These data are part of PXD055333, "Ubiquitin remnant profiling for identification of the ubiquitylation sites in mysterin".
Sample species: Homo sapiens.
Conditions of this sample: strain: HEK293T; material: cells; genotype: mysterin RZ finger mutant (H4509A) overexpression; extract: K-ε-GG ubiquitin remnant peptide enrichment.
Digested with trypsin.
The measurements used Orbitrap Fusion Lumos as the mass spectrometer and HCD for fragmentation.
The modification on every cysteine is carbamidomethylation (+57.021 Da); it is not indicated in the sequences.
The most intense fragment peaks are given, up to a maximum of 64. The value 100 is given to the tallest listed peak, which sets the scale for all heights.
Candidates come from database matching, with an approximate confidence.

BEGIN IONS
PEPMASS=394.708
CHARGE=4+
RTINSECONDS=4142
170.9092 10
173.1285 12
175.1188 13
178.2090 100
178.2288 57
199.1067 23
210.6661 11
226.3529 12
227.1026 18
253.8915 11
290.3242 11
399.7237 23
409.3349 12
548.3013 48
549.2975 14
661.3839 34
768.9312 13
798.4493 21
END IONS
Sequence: GSIPEFFHIMK[GG]R (strong)
PTMs: a diglycine remnant of ubiquitin on K11 | Monoisotopic mass: 1574.8028 Da | Cleavages seen: 4 of 11 | Protein match: L-aminoadipate-semialdehyde dehydrogenase-phosphopantetheinyl transferase (AASDHPPT, Q9NRN7) | Location: 139-150 | Protein's organism: Homo sapiens | Measured neutral mass: 1574.803 Da
Labelled peaks:
  175.1188 y1
  399.7237 y5²⁺
  548.3013 y3
  661.3839 y4
  798.4493 y5